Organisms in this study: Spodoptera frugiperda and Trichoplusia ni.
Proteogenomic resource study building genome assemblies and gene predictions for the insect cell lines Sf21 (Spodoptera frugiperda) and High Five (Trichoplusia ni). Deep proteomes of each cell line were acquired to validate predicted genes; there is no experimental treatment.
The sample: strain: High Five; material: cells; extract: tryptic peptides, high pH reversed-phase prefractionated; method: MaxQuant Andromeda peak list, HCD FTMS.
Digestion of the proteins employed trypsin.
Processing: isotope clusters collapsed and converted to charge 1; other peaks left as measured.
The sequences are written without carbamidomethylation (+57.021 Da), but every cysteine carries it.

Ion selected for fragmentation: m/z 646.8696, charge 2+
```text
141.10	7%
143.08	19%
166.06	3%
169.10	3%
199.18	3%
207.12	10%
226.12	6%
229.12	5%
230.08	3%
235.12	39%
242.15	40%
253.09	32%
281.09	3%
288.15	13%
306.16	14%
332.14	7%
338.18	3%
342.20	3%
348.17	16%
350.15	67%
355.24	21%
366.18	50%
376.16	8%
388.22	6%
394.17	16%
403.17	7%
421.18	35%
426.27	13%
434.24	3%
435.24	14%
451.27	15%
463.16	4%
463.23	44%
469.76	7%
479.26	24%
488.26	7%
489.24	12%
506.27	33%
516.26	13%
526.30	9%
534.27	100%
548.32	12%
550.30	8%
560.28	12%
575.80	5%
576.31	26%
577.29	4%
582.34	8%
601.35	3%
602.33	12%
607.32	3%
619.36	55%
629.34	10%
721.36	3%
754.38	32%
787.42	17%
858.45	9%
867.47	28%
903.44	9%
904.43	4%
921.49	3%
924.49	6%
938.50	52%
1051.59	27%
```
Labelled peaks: 582.34 is y5+, 754.38 is y7+ +GD, 867.47 is y8+ +L, 434.24 is y8++, 938.50 is y9+ +A, 469.76 is y9++, 1051.59 is y10+ +I, 526.30 is y10++, 143.08 is b1+ +[Carbamyl]-V, 242.15 is b2+ +V, 355.24 is b3+ +I, 426.27 is b4+ +A, 366.18 is int. DHL
First choice: [Carbamyl]-VVIALGDHLNAK - 0.75 or something else - 0.25
Precursor neutral mass: 1291.725 Da